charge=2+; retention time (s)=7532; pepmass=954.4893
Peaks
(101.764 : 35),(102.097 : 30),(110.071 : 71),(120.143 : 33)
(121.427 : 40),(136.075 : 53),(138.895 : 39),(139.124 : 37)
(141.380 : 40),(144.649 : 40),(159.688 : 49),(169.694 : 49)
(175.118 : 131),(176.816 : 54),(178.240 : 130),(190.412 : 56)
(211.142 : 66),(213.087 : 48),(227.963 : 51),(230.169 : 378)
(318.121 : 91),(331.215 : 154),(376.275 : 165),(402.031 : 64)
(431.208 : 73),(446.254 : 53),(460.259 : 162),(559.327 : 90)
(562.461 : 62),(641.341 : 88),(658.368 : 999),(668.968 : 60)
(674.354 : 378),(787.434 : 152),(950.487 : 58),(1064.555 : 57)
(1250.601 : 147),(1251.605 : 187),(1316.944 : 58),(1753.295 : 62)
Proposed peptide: (tmt)-TEVDIYNADPLIC(cam)R (99%)
Mods: a TMT 6/10/11-plex tag on the N-terminus and carbamidomethylation on C13; Monoisotopic mass: 1906.9662 Da; Precursor mass error: -1.1 ppm; Bonds covered: 9 of 13; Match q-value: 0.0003; Organism: Felis catus
Assigned peaks: [(136.075, "Imm-Y"), (175.118, "y1"), (211.142, "int. PL"), (213.087, "int. DP"), (230.169, "intact tag"), (318.121, "y2-NH3"), (331.215, "b1"), (431.208, "y3-NH3"), (460.259, "b2"), (559.327, "b3"), (641.341, "y5-NH3"), (658.368, "y5"), (674.354, "b4"), (787.434, "b5"), (950.487, "b6"), (1064.555, "b7"), (1250.601, "b9"), (1251.605, "b9 M+1")]

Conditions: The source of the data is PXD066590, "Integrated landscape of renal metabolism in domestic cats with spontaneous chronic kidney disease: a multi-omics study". organism=Felis catus. Tissue bead-beaten in RIPA, spiked with beta-lactoglobulin, reduced, alkylated, acetone precipitated, trypsin/Lys-C digested, TMT 6-plex labelled, pooled, RP and SCX cleaned; nanoLC-MS/MS on Orbitrap Fusion Lumos, three injections per TMT set. Sample conditions: material: kidney cortex. Digestion enzyme: trypsin. MS instrument: Orbitrap Fusion Lumos.